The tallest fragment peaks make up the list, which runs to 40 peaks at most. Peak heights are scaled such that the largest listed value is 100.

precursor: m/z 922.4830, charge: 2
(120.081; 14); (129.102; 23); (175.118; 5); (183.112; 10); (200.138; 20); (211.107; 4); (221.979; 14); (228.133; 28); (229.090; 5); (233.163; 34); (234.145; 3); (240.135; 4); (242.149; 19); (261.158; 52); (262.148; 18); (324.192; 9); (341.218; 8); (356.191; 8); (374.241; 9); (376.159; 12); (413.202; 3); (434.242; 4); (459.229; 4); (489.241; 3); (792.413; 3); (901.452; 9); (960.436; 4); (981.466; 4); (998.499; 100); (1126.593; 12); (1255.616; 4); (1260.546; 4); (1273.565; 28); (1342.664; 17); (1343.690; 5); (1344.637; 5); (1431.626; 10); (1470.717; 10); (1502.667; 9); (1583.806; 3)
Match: FIIQSEKPPHYLESR (99%)
Modified residues: none
Chemical formula: C85H130N22O24
Calculated monoisotopic mass: 1842.9628 Da
Precursor error: -6.2 ppm
Explained intensity: 57%
Bond coverage: 8 of 14
Organism: Mus musculus
Precursor neutral mass: 1842.951 Da
Order not shown by the fragments: F1-I2, S5-E6, P9-E13
Ion assignments:
* 175.12 = y1+
* 262.15 = y2+
* 901.45 = y7+
* 998.50 = y8+
* 1126.59 = y9+
* 1342.66 = y11+
* 1470.72 = y12+
* 1583.81 = y13+
* 792.41 = y13++
* 261.16 = b2+
* 374.24 = b3+
* 981.47 = y8-NH3+
* 233.16 = a2+
* 242.15 = int(IQ)
* 120.08 = imm(F)
Probably mixed in: QVLASAPTDNNLC[Carbamidomethyl]HFR/2 at m/z 921.94, with b2+ 228.13, b3+ 341.22, y7+ 960.44, y10+ 1273.57, y12+ 1431.63, y13+ 1502.67

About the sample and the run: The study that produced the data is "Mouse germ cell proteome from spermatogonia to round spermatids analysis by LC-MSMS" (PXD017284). This sample is of Mus musculus origin. Conditions of this sample: material: male germ cells; fraction: fraction 3. Proteins were cut into peptides with trypsin. Mass spectrometer Q Exactive HF, fragmentation HCD.